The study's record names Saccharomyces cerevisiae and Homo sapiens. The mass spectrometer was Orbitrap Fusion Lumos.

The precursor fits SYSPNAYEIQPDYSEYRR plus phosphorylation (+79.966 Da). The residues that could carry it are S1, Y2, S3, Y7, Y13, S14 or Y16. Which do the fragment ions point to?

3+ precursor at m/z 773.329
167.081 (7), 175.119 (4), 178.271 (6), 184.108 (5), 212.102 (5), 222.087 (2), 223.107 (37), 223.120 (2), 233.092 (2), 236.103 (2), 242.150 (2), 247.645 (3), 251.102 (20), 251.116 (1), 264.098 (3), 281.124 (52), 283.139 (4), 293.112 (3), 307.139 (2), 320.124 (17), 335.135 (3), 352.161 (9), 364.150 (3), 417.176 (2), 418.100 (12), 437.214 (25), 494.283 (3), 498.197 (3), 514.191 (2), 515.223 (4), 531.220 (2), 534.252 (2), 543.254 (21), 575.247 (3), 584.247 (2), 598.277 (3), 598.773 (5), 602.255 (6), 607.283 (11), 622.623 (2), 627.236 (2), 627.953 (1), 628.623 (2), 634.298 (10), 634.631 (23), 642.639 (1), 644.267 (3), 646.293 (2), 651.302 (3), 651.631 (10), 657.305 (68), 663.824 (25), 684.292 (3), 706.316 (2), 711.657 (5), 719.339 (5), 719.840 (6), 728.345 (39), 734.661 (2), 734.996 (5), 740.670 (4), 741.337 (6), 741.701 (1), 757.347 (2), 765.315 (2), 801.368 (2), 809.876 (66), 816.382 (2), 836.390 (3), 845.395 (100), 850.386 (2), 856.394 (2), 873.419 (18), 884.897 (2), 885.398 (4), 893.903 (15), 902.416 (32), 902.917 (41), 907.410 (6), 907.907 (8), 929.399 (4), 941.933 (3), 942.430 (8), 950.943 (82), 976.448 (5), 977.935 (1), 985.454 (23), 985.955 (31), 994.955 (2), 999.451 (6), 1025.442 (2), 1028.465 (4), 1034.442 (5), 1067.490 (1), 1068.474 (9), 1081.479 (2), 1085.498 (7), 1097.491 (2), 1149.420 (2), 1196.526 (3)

SYS[Phospho]PNAYEIQPDYSEYRR, modified at S3. On the basis of b2 at 251.102 and y16++ at 1034.442, the site that fits is S3, not Y2. The signal assigned to b2 at 251.102 and y16++ at 1034.442 is compatible with S3 and not with S1. With the modification on S3 there is a fit to y12++ at 809.876, y13++ at 845.395 and y15++ at 950.943; with it on Y7 there is not.

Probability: 0.99
Matched peaks: 175.119: y1, 184.108: int. PN-CO, 212.102: int. PN, 223.107: a2, 233.092: b2-H2O, 242.150: int. IQ, 247.645: y3++, 251.102: b2, 283.139: int. PNA, 293.112: int. YE, 320.124: b3-H3PO4, 364.150: int. AYE, 417.176: b4-H3PO4, 418.100: b3, 437.214: y6++, 494.283: y3, 531.220: b5-H3PO4, 534.252: y8-H2O++, 543.254: y8++, 575.247: int. PNAYE, 598.277: y9-H2O++, 598.773: y9-NH3++, 602.255: b6-H3PO4, 607.283: y9++, 634.298: y15+++, 663.824: y10++, 719.339: y11-H2O++, 719.840: y11-H2O++ M+1, 728.345: y11++, 740.670: prec-H3PO4+++, 765.315: b7-H3PO4, 801.368: y12-NH3++, 809.876: y12++, 836.390: y13-H2O++, 845.395: y13++, 856.394: y6-NH3, 873.419: y6, 893.903: y14-NH3++, 902.416: y14++, 902.917: y14++ M+1, 941.933: y15-H2O++, 942.430: y15-NH3++, 950.943: y15++, 985.454: y16-H3PO4++, 985.955: y16-H3PO4++ M+1, 1025.442: y16-H2O++, 1034.442: y16++, 1067.490: y8-H2O, 1068.474: y8-NH3, 1085.498: y8, 1196.526: y9-NH3